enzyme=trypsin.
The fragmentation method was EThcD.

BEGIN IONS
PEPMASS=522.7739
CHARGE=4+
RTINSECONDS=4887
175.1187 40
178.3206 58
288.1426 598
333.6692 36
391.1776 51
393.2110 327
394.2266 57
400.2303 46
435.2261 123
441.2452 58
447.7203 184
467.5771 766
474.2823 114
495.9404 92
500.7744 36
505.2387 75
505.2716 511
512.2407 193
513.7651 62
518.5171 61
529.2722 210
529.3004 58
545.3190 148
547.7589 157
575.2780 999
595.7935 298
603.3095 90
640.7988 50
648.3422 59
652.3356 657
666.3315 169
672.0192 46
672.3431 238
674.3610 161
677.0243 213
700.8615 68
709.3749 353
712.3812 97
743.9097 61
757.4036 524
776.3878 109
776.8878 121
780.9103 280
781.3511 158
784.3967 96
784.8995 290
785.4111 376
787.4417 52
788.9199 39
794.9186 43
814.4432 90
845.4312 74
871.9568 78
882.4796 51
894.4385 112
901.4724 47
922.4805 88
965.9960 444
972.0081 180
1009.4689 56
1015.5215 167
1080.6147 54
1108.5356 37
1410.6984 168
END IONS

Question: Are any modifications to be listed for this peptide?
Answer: The answer is no.

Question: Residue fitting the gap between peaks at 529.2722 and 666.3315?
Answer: The residue matching the gap of 137.0593 is histidine (H), residue mass 137.0589.

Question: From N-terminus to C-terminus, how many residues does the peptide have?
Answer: Peptide length = 18 residues.

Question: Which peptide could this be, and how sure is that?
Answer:
- ERPEHDIDVVIPIPDTSR [0.99]

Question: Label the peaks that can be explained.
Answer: 575.2780: y(5)+, 467.5771: b(12)+++, 652.3356: b(11)++, 288.1426: y(5)++, 757.4036: b(13)++, 505.2716: b(13)+++, 965.9960: c(17)++, 785.4111: y(7)+, 709.3749: c(12)++, 393.2110: y(7)++, 595.7935: b(10)++, 780.9103: z(14)++, 672.3431: z(6)+, 529.2722: c(4)+, 512.2407: b(4)+, 447.7203: c(7)++, 972.0081: z(17)++, 666.3315: c(5)+, 781.3511: c(6)+, 435.2261: b(11)+++, 894.4385: c(7)+, 712.3812: z(13)++, 814.4432: c(14)++, 922.4805: c(16)++, 871.9568: c(15)++, 505.2387: c(8)++, 845.4312: z(15)++, 700.8615: b(12)++, 518.5171: parent-NH3++++, 648.3422: z(17)+++, 1009.4689: c(8)+, 1080.6147: z(10)+, 882.4796: z(8)+, 400.2303: c(3)+, 175.1187: y(1)+, 788.9199: y(14)++, 1108.5356: c(9)+, 333.6692: c(5)++

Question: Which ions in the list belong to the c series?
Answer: c3, c4, c5, c6, c7, c8, c9, c12, c14, c15, c16 and c17.

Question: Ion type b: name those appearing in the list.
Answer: b4, b10, b11, b12 and b13.

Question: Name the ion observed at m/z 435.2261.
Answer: Assignment for m/z 435.2261: b(11)+++, i.e. the first 11 residues (ERPEHDIDVVI), charge 3+.

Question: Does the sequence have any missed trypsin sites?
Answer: Missed sites: 0.